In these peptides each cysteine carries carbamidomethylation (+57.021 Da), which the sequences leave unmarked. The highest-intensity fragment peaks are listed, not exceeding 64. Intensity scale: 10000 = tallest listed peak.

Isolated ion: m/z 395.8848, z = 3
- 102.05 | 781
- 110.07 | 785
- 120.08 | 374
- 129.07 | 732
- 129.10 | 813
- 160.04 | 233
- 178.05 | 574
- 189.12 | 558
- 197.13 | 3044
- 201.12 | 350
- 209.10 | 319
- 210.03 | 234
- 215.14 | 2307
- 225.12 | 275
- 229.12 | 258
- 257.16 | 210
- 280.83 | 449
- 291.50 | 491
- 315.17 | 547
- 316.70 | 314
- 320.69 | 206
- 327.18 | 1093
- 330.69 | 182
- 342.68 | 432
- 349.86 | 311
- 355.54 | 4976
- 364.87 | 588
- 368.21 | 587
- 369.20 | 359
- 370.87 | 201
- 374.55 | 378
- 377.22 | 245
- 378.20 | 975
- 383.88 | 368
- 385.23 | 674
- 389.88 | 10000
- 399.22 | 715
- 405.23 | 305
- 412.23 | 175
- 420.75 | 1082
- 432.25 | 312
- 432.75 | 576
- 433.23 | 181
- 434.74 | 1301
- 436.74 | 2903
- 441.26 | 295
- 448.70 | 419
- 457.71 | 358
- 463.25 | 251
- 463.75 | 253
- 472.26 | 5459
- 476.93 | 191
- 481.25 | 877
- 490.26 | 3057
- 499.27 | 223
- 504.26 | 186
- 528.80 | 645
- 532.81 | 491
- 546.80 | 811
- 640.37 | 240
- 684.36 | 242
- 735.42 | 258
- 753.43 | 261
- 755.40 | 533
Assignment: EIAHRFKDLG (0.99)
Modifications: none | Calculated mass: 1184.6302 Da | Precursor error: +2.0 ppm | Matched intensity: 57% | Backbone bonds with an ion: 6 of 9 | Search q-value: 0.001 | Taxon: Bos taurus | Residues the ladder does not order: R5-F6, K7-D8, L9-G10
Interpreted peaks: 102.05 -> a1, 110.07 -> H immonium, 120.08 -> F immonium, 189.12 -> y2, 201.12 -> internal DL-CO, 209.10 -> internal AH, 215.14 -> a2, 225.12 -> b2-H2O, 229.12 -> internal DL, 291.50 -> y7^3+, 315.17 -> y8^3+, 368.21 -> y6^2+, 369.20 -> b6-NH3^2+, 389.88 -> precursor-H2O^3+, 432.25 -> y4, 432.75 -> b7-H2O^2+, 436.74 -> y7^2+, 463.25 -> y8-H2O^2+, 463.75 -> y8-NH3^2+, 472.26 -> y8^2+, 490.26 -> b8-H2O^2+, 499.27 -> b8^2+, 528.80 -> y9^2+, 546.80 -> b9-H2O^2+, 735.42 -> y6

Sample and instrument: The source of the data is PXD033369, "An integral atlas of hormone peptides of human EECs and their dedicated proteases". The sample is from Homo sapiens. Conditions of this sample: genotype: wild type. The analysis was done without digesting the sample with a protease. Spectra were acquired on Orbitrap Exploris 480.